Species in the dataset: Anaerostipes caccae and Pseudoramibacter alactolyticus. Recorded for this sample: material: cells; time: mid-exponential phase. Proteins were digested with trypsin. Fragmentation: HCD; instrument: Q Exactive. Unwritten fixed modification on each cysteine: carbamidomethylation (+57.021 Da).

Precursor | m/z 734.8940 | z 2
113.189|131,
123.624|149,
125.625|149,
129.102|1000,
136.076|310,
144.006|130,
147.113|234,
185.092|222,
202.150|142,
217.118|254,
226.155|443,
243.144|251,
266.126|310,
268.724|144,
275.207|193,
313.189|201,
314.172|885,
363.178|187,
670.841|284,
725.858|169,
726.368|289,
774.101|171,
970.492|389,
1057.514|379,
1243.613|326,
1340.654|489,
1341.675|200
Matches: {"KPSVSPSYAYNKK": "99%"}
Modifications: none | Precursor mass error: +0.9 ppm | Bond coverage: 7 of 12 | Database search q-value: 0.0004 | Protein match: Bacterial group 2 Ig-like protein (ANACAC_00212, B0M9B0) | Protein positions: 140-152 | Organism: Anaerostipes caccae | Neutral mass: 1467.773 Da | Order not shown by the fragments: P6-N11
Annotated peaks:
113.189|131 [unknown],
123.624|149 [unknown],
125.625|149 [unknown],
129.102|1000 [y1-H2O],
136.076|310 [immonium Y],
144.006|130 [unknown],
147.113|234 [y1],
185.092|222 [unknown],
202.150|142 [unknown],
217.118|254 [unknown],
226.155|443 [b2],
243.144|251 [unknown],
266.126|310 [unknown],
268.724|144 [unknown],
275.207|193 [y2],
313.189|201 [b3],
314.172|885 [unknown],
363.178|187 [unknown],
670.841|284 [y12++],
725.858|169 [unknown],
726.368|289 [precursor-NH3++],
774.101|171 [unknown],
970.492|389 [y8],
1057.514|379 [y9],
1243.613|326 [y11],
1340.654|489 [unknown],
1341.675|200 [unknown]